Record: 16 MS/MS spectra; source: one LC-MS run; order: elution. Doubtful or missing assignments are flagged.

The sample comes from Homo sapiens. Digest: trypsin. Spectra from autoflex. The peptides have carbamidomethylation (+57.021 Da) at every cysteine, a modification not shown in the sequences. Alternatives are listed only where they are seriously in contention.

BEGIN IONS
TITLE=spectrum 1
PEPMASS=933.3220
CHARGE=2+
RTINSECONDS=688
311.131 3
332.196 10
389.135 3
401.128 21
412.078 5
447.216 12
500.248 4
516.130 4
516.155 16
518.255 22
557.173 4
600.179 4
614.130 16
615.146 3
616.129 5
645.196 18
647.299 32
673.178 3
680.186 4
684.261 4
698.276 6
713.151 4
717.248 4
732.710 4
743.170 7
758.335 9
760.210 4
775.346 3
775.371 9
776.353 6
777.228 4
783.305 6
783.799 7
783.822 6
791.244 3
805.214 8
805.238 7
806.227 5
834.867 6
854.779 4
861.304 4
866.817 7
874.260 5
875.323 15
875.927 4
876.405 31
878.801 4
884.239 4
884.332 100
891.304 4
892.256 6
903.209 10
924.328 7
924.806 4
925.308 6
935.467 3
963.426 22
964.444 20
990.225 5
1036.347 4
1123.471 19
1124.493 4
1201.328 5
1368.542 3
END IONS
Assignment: SDS(+79.97)EDECSTQEADGQK - probable, 85%; or S(+79.97)DSEDECSTQEADGQK - outside chance, 15%
The peaks do not settle the modification site.
PTMs: phosphorylation on S3; Calculated monoisotopic mass: 1864.6306 Da; Stretches of unproven order: S1-E4, G14-K16
Peaks accounted for for the leading candidate: y3 = 332.196; b4-H3PO4 = 401.128; y4 = 447.216; y5-H2O = 500.248; b5-H3PO4 = 516.155; y5 = 518.255; b5 = 614.130; b6-H3PO4 = 645.196; y6 = 647.299; y12²⁺ = 684.261; b6 = 743.170; y7-NH3 = 758.335; y7 = 775.346; y14-H3PO4²⁺ = 783.305; b7-H3PO4 = 805.238; y8 = 876.405; p-H3PO4²⁺ = 884.332; b8-H3PO4 = 892.256; b7 = 903.209; p-H2O²⁺ = 924.328; p-NH3²⁺ = 924.806; p-NH3²⁺ 13C = 925.308; y9 = 963.426; b8 = 990.225; y10 = 1123.471; b10-H2O = 1201.328

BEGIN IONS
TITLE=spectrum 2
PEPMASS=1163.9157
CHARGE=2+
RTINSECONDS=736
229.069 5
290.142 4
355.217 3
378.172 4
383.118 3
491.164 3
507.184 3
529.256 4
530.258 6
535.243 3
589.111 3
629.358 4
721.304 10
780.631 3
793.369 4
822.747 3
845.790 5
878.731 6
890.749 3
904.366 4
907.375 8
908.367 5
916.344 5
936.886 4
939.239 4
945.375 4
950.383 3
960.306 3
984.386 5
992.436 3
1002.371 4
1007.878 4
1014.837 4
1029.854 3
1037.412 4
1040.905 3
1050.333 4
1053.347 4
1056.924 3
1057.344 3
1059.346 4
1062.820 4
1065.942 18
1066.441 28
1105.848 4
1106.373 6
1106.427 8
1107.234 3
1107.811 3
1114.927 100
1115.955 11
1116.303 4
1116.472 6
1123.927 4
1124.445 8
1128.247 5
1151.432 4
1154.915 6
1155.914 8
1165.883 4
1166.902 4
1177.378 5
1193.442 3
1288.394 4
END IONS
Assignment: KGDVEGS(+79.97)QS(+79.97)QDEGEGSGESER - probable, 90%
PTMs: phosphorylation on S7 and phosphorylation on S9; Calculated monoisotopic mass: 2325.8272 Da; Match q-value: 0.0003; Stretches of unproven order: K1-E5, G6-Q10, D11-E12, G13-E14, G15-R21
Peaks accounted for: b5 = 529.256; y7 = 721.304; y9 = 907.375; b18-NH3²⁺ = 960.306; p-H3PO4²⁺ = 1114.927; y11 = 1151.432; p-H2O²⁺ = 1154.915; b11-H3PO4 = 1193.442

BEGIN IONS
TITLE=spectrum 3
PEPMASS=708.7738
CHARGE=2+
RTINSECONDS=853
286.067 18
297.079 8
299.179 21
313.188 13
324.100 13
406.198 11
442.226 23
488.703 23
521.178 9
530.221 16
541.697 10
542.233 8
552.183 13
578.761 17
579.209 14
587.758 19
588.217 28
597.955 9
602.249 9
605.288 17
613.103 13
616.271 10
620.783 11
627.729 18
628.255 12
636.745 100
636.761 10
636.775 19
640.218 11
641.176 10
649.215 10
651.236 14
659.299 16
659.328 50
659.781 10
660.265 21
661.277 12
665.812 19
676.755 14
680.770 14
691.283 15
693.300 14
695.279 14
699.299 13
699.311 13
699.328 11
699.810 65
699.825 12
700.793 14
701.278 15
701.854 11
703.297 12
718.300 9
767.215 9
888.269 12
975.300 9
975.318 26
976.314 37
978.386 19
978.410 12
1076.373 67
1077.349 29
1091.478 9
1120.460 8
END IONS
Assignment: GSPVTSDDSHHT(+79.97)P - probable, 85%; or GSPVTSDDS(+79.97)HHTP - outside chance, 15%
The peaks do not settle the modification site.
PTMs: phosphorylation on T12; Calculated monoisotopic mass: 1415.5355 Da; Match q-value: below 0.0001; Stretches of unproven order: G1-S2, D7-H11
Peaks accounted for for the leading candidate: y2 = 297.079; b5 = 442.226; y10-H2O²⁺ = 579.209; y11-H3PO4²⁺ = 587.758; y10²⁺ = 588.217; b12-H3PO4²⁺ = 602.249; y11-H2O²⁺ = 627.729; y11²⁺ = 636.745; y5-H2O = 640.218; b12²⁺ = 651.236; p-H3PO4²⁺ = 659.781; y7 = 888.269; y8 = 975.318; y9-H3PO4 = 978.386; y9 = 1076.373; b11 = 1120.460

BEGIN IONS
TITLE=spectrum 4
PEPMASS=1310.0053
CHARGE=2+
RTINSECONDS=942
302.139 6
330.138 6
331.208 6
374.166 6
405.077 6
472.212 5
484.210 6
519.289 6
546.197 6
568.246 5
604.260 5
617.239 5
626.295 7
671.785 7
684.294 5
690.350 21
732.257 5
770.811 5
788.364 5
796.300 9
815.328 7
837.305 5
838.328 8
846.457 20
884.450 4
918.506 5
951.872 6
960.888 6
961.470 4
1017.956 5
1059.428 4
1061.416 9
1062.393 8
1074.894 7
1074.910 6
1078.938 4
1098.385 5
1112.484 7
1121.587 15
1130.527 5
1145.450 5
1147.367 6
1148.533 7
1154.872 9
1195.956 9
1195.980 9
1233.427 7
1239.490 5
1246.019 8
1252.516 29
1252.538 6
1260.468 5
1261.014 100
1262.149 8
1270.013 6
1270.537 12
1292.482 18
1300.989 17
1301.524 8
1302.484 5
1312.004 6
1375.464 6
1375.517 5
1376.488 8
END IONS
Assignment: NNTAAETEDDES(+79.97)DGEDRGGGTSGVR - favoured, 65%; or NNTAAET(+79.97)EDDESDGEDRGGGTSGVR - outside chance, 20%
The peaks do not settle the modification site.
Peaks accounted for for the leading candidate: b3 = 330.138; y3 = 331.208; b5 = 472.212; y5 = 519.289; b7-H2O = 684.294; y8 = 690.350; y15-H2O²⁺ = 770.811; y9 = 846.457; y19-H3PO4²⁺ = 960.888; y10 = 961.470; b10 = 1061.416; y12-NH3 = 1130.527; y22²⁺ = 1145.450; y23²⁺ = 1195.956; p-H3PO4²⁺ = 1261.014; p-H2O²⁺ = 1300.989

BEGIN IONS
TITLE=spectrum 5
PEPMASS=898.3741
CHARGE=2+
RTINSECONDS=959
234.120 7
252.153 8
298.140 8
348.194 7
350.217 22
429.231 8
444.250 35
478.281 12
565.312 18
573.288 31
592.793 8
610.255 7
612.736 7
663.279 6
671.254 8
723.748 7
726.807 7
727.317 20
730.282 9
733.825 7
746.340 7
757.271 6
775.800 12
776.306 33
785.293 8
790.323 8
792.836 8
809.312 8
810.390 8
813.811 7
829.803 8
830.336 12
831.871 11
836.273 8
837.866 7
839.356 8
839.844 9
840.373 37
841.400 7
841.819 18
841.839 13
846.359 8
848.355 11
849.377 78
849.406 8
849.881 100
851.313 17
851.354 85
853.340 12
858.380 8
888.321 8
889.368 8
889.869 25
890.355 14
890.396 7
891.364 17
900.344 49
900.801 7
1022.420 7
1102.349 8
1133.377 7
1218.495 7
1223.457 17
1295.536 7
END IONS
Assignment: IHVQSSS(+79.97)DSSDEPAEK - outside chance, 30%; or IHVQSS(+79.97)SDSSDEPAEK - outside chance, 30%; or IHVQSSSDS(+79.97)SDEPAEK - outside chance, 20%; or IHVQSSSDSS(+79.97)DEPAEK - outside chance, 10%
The peaks do not settle the modification site.
Peaks accounted for for the leading candidate: internal-EPA = 298.140; b3 = 350.217; y4 = 444.250; b4 = 478.281; b5 = 565.312; y5 = 573.288; y15-H3PO4²⁺ = 792.836; y15²⁺ = 841.839; p-H3PO4²⁺ = 849.377; p-H3PO4²⁺ 13C = 849.881; p-H2O²⁺ = 889.368; p-NH3²⁺ = 889.869; b11 = 1223.457

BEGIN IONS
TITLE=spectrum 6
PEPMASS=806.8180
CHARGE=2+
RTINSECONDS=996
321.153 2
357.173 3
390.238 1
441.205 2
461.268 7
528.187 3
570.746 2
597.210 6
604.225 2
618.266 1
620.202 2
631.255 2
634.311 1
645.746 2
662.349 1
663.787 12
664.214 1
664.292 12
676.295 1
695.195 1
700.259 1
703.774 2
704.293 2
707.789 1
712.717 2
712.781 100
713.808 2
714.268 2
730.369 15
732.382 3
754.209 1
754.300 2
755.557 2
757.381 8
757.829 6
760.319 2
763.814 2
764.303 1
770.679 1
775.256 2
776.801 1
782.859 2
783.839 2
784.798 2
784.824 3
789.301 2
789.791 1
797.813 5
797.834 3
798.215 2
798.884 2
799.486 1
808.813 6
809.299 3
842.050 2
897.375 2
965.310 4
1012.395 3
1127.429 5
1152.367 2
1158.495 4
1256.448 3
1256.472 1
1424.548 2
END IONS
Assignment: STPAEDDS(+79.97)PGDSQVK - secure, 99%
PTMs: phosphorylation on S8; Calculated monoisotopic mass: 1611.6301 Da; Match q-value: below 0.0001; Stretches of unproven order: S1-T2, P3-A4, P9-D11, S12-K15
Peaks accounted for: b4 = 357.173; y4 = 461.268; y13-H3PO4²⁺ = 663.787; y13-H3PO4²⁺ 13C = 664.292; y13-H2O²⁺ = 703.774; y13²⁺ = 712.781; y7 = 730.369; y14-H2O²⁺ = 754.300; p-H3PO4²⁺ = 757.829; p-H2O²⁺ = 797.813; y8 = 897.375; y9 = 1012.395; y10 = 1127.429; b11 = 1152.367; y11-H3PO4 = 1158.495; y11 = 1256.472; y13 = 1424.548

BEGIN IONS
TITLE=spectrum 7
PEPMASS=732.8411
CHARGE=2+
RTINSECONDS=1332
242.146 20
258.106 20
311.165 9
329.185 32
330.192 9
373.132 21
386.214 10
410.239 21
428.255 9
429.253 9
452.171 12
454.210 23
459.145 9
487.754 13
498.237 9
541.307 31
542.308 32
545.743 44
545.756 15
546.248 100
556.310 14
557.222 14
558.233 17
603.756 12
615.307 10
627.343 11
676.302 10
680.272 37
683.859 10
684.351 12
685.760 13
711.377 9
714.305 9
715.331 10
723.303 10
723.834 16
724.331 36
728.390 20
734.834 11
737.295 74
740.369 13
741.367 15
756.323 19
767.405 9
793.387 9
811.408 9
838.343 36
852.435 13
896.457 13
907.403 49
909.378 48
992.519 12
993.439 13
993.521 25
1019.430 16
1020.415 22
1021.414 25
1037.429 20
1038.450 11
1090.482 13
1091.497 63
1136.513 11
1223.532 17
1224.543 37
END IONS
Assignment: LQSVQATGPSS(+79.97)PGR - probable, 85%; or LQSVQATGPS(+79.97)SPGR - outside chance, 10%
The peaks do not settle the modification site.
PTMs: phosphorylation on S11; Calculated monoisotopic mass: 1463.6770 Da; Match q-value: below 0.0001; Stretches of unproven order: P9-S11, P12-R14
Peaks accounted for for the leading candidate: b2 = 242.146; b3-H2O = 311.165; b3 = 329.185; b4-H2O = 410.239; b4 = 428.255; b5 = 556.310; y12-NH3²⁺ = 603.756; b6 = 627.343; y13²⁺ = 676.302; y6 = 680.272; p-H3PO4²⁺ = 683.859; p-H2O²⁺ = 723.834; p-NH3²⁺ = 724.331; b7 = 728.390; y7 = 737.295; y8-H3PO4 = 740.369; b8-H2O = 767.405; y9-H3PO4 = 811.408; y8 = 838.343; y9 = 909.378; y10-H2O = 1019.430; y10-NH3 = 1020.415; y10-NH3 13C = 1021.414; y10 = 1037.429; b11 = 1136.513; y12 = 1223.532

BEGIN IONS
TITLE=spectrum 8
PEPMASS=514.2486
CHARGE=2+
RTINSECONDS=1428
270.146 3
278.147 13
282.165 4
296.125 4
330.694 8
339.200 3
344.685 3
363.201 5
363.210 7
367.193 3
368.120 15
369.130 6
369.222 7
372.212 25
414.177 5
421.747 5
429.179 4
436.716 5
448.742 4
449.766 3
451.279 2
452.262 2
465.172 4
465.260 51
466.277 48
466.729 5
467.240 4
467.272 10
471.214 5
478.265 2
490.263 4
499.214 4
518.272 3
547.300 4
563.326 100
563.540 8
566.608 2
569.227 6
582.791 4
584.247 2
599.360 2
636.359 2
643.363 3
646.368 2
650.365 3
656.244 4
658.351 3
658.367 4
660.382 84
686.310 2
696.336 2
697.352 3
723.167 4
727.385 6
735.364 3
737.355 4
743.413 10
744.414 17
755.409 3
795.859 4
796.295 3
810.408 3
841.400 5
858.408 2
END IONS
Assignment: SVT(+79.97)PPPPPR - secure, 99%
PTMs: phosphorylation on T3; Calculated monoisotopic mass: 1026.4899 Da; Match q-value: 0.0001; Stretches of unproven order: S1-V2, P7-R9
Peaks accounted for: b3-H3PO4 = 270.146; y5²⁺ = 282.165; y6²⁺ = 330.694; b4-H3PO4 = 367.193; b3 = 368.120; y3 = 369.222; y7-H3PO4²⁺ = 372.212; y8-H3PO4²⁺ = 421.747; b4 = 465.172; p-H3PO4²⁺ = 465.260; y4 = 466.277; y5 = 563.326; y6-NH3 = 643.363; b7-H3PO4 = 658.351; y6 = 660.382; y7-H3PO4 = 743.413; b8-H3PO4 = 755.409; y7 = 841.400

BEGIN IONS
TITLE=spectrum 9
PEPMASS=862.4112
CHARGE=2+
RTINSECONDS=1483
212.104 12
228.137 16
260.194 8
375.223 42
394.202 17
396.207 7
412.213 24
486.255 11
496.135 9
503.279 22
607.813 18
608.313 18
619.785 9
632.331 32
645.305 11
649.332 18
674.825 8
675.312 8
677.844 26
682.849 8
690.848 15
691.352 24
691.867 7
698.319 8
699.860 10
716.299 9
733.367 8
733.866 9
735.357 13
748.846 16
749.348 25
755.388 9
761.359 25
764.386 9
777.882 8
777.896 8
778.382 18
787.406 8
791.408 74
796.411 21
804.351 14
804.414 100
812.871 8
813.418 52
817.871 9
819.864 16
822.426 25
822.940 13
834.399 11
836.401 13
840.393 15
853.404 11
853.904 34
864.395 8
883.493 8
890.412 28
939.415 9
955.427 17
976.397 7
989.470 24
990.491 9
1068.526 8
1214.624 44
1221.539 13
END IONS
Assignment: VQTT(+79.97)PKVEEEQDLK - secure, 99%
PTMs: phosphorylation on T4; Calculated monoisotopic mass: 1722.8077 Da; Stretches of unproven order: P5-K6, L13-K14
Peaks accounted for: b2 = 228.137; y2 = 260.194; y3 = 375.223; b4-H3PO4 = 412.213; y4-NH3 = 486.255; y4 = 503.279; y10²⁺ = 607.813; y10²⁺ 13C = 608.313; y5 = 632.331; y11-H3PO4²⁺ = 649.332; b11²⁺ = 675.312; y11²⁺ = 698.319; y12-H3PO4²⁺ = 699.860; b6 = 735.357; y12²⁺ = 748.846; y12²⁺ 13C = 749.348; y6 = 761.359; y13-NH3²⁺ = 804.351; y13²⁺ = 812.871; p-H3PO4²⁺ = 813.418; b7 = 834.399; p-H2O²⁺ = 853.404; p-NH3²⁺ = 853.904; y7 = 890.412; y8 = 989.470; y10 = 1214.624; b10 = 1221.539

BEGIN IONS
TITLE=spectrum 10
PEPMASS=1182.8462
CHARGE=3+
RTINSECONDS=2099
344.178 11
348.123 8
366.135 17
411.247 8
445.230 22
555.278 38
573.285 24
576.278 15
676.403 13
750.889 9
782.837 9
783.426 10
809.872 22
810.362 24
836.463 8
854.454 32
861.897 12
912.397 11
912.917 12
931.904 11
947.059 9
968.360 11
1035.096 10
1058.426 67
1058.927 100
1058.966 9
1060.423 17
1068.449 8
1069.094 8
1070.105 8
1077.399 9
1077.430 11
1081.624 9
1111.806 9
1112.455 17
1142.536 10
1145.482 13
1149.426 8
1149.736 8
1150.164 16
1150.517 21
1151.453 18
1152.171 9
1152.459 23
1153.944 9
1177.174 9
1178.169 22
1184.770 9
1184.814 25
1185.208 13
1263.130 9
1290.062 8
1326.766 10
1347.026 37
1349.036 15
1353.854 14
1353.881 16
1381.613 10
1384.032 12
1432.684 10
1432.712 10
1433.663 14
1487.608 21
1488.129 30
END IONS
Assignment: TLETQPLAPDCCPSDQDPAPAHPS(+79.97)PHASPMNK - favoured, 80%; or TLETQPLAPDCCPSDQDPAPAHPSPHAS(+79.97)PMNK - outside chance, 10%
The peaks do not settle the modification site.
Peaks accounted for for the leading candidate: b3 = 344.178; b4 = 445.230; b5-H2O = 555.278; b5 = 573.285; y5 = 576.278; b7 = 783.426; y15²⁺ = 809.872; b8-H2O = 836.463; b8 = 854.454; y29³⁺ = 1068.449; y10 = 1145.482; p-H3PO4³⁺ = 1150.164; y21-NH3²⁺ = 1152.459; p-NH3³⁺ = 1177.174; y24²⁺ = 1347.026; y27²⁺ = 1487.608

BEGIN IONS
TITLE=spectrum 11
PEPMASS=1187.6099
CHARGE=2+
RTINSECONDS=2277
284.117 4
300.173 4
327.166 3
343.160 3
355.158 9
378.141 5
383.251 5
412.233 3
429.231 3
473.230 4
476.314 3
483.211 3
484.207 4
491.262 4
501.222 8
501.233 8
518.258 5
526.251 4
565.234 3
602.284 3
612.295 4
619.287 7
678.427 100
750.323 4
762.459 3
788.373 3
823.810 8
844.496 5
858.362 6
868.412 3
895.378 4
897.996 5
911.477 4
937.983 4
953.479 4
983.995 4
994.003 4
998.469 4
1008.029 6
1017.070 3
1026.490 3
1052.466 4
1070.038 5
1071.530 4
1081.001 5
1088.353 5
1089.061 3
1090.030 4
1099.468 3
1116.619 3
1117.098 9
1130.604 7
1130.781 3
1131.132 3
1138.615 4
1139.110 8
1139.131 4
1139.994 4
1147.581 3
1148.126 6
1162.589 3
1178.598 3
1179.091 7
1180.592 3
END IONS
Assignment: EATAQKPTGSVGSTVTT(+79.97)PPPLVR - outside chance, 20%; or EATAQKPTGS(+79.97)VGSTVTTPPPLVR - outside chance, 15%; or EATAQKPTGSVGS(+79.97)TVTTPPPLVR - outside chance, 15%; or EATAQKPTGSVGST(+79.97)VTTPPPLVR - outside chance, 10%
The peaks do not settle the modification site.
Peaks accounted for for the leading candidate: internal-PTGS = 343.160; b4-H2O = 355.158; b5-H2O = 483.211; b5-NH3 = 484.207; b5 = 501.233; b6-NH3 = 612.295; y6 = 678.427; b10-H2O = 953.479; p-H3PO4²⁺ = 1138.615; p-H3PO4²⁺ 13C = 1139.110; p-H2O²⁺ = 1178.598; p-NH3²⁺ = 1179.091

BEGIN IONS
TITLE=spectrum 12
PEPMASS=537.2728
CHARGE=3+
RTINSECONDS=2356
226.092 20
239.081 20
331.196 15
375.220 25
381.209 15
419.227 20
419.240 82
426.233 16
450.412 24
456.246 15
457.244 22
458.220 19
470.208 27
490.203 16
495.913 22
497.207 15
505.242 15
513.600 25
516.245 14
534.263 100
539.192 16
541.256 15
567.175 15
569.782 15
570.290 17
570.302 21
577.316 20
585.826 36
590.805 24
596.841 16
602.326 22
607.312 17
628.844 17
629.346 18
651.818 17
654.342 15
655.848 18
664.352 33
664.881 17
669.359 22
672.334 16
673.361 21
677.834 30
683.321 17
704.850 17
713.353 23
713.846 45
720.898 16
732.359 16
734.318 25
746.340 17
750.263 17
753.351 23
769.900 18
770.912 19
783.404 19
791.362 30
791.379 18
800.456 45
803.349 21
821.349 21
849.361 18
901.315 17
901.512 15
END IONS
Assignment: ALASQLQDS(+79.97)LKDLK - secure, 99%
PTMs: phosphorylation on S9; Calculated monoisotopic mass: 1608.8124 Da; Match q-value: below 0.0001; Stretches of unproven order: S4-Q5, L6-D8, S9-K11, D12-L13
Peaks accounted for: y3 = 375.220; internal-SQLQ = 457.244; y13³⁺ = 513.600; y9²⁺ = 570.290; y11-H3PO4²⁺ = 628.844; y11-H3PO4²⁺ 13C = 629.346; y11²⁺ = 677.834; y12-NH3²⁺ = 704.850; y12²⁺ = 713.353; y13-H3PO4²⁺ = 720.898; b13²⁺ = 732.359; y13²⁺ = 769.900; y6 = 783.404; y7-H3PO4 = 800.456

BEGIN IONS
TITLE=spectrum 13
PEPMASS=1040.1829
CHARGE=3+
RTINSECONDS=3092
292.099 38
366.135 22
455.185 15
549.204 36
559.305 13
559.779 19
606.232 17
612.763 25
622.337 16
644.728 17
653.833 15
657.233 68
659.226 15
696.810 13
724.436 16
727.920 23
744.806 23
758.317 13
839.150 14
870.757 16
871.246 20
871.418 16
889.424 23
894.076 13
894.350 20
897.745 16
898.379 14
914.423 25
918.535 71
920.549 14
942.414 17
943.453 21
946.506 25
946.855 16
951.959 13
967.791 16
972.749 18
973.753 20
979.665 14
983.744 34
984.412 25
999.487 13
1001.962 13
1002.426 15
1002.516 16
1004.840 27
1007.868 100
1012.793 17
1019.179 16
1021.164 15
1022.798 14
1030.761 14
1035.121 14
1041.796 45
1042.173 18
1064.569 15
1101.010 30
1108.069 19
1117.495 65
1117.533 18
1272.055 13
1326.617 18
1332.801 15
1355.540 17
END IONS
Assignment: NS(+79.97)PGLGSLVSPHGPHM(+15.99)PPAASIPPPPGLGGVK - uncertain, 40%; or NSPGLGSLVS(+79.97)PHGPHM(+15.99)PPAASIPPPPGLGGVK - outside chance, 15%
The peaks do not settle the modification site.
Peaks accounted for for the leading candidate: b5 = 549.204; b6 = 606.232; y8 = 724.436; y16²⁺ = 727.920; y10 = 918.535; y30³⁺ = 946.506; b20-H3PO4²⁺ = 951.959; b22²⁺ = 1101.010

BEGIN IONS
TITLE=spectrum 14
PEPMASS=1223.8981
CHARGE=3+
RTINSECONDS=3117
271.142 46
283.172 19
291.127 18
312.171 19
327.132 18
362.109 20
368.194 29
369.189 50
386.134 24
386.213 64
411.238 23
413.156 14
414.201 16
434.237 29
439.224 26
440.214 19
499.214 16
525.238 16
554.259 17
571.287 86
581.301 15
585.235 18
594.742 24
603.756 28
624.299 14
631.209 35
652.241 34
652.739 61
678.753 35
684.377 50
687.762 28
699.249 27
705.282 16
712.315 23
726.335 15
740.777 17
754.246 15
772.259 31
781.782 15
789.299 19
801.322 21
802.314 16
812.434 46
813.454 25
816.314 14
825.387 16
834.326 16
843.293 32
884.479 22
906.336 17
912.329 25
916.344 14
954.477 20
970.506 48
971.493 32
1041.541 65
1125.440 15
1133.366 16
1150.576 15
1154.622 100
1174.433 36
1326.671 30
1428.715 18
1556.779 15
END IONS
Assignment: MGPPS(+79.97)PGDDEEEAAAAAGAPAAAGATGDLASAQLGGAPNR - uncertain, 55%
Peaks accounted for: internal-PPS(+79.97) = 362.109; internal-PAAAG = 368.194; y3-NH3 = 369.189; y3 = 386.213; y6 = 571.287; internal-PPS(+79.97)PGD = 631.209; y7 = 684.377; y8 = 812.434; y10 = 970.506; y11 = 1041.541; y12 = 1154.622; y14 = 1326.671

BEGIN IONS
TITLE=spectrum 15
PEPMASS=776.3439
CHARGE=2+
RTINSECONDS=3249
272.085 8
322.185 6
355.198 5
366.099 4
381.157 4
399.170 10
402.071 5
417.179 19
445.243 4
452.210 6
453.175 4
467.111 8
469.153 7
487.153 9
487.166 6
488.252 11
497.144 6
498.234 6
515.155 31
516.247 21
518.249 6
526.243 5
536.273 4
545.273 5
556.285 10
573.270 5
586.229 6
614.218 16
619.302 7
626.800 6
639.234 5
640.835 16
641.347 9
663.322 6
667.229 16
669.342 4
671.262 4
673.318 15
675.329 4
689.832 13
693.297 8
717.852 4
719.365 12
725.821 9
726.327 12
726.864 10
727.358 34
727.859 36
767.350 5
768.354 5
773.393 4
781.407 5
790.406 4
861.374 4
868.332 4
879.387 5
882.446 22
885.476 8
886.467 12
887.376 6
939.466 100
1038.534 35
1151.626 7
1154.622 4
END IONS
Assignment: T(+79.97)PSSDVLVFDYTK - outside chance, 35%; or TPSS(+79.97)DVLVFDYTK - outside chance, 30%; or TPS(+79.97)SDVLVFDYTK - outside chance, 20%
The peaks do not settle the modification site.
Peaks accounted for for the leading candidate: b3 = 366.099; y4 = 526.243; a6 = 639.234; b6 = 667.229; y5 = 673.318; p-H3PO4²⁺ = 727.358; p-H3PO4²⁺ 13C = 727.859; p-H2O²⁺ = 767.350; b8-H3PO4 = 781.407; b8-H2O = 861.374; b8 = 879.387; y7 = 885.476

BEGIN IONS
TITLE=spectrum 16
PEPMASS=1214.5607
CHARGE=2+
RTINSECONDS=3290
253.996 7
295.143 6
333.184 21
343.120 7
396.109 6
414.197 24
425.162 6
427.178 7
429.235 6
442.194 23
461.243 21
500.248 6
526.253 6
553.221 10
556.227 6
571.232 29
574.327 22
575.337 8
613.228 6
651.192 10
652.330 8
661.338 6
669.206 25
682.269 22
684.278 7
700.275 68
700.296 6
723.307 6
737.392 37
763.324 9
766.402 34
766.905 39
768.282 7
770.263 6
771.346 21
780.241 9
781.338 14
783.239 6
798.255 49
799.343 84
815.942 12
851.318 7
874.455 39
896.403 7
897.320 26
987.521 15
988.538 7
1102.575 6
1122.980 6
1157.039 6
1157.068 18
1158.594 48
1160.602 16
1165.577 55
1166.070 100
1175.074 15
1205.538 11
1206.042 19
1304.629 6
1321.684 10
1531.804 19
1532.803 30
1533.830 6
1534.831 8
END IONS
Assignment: S(+79.97)GESVEEVPLYGNLHYLQTGR - uncertain, 55%; or SGES(+79.97)VEEVPLYGNLHYLQTGR - uncertain, 45%
The peaks do not settle the modification site.
Peaks accounted for for the leading candidate: y3 = 333.184; b4-H3PO4 = 343.120; b5-H3PO4 = 442.194; y4 = 461.243; b6-H3PO4 = 571.232; y5 = 574.327; b6-H2O = 651.192; y11-H2O²⁺ = 652.330; y11²⁺ = 661.338; b6 = 669.206; b7-H3PO4 = 700.275; y6 = 737.392; y13²⁺ = 766.402; y13²⁺ 13C = 766.905; a7 = 770.263; b7-H2O = 780.241; b7 = 798.255; b8-H3PO4 = 799.343; y14²⁺ = 815.942; y7 = 874.455; b9-H3PO4 = 896.403; b8 = 897.320; y8 = 987.521; y19²⁺ = 1102.575; y10 = 1158.594; p-H3PO4²⁺ = 1165.577; p-H3PO4²⁺ 13C = 1166.070; p-H2O²⁺ = 1205.538; p-NH3²⁺ = 1206.042; y11-NH3 = 1304.629; y11 = 1321.684; y13 = 1531.804; y13 13C = 1532.803